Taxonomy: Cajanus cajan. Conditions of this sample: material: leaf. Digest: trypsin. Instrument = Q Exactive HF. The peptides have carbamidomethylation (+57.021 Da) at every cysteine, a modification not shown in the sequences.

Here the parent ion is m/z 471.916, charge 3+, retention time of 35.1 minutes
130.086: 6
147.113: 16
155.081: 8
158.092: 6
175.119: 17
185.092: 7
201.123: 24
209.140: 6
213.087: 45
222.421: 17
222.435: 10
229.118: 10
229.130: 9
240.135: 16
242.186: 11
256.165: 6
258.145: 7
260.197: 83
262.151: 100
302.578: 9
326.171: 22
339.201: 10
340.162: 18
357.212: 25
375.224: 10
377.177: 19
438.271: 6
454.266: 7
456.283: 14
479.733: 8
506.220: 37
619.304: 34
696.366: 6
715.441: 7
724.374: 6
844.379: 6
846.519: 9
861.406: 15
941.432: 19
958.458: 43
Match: VEKVPGGQLEDSR (0.99)
PTMs: none
Formula: C59H100N18O22
Explained intensity: 61%
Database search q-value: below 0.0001
Measured neutral mass: 1412.726 Da
Assignments: y2 = 262.151; y9 = 958.458; y4 = 506.220; y5 = 619.304; b3 = 357.212; a2 = 201.123; y9-17 = 941.432; y3 = 377.177; int PGGQ = 340.162; y1 = 175.119; int EK-18 = 240.135; y8 = 861.406; b4 = 456.283; b2 = 229.118; b3-18 = 339.201; int PG = 155.081; y9^2 = 479.733; int EK = 258.145; int EKVP = 454.266; y8-17 = 844.379; b4-18 = 438.271; y1-17 = 158.092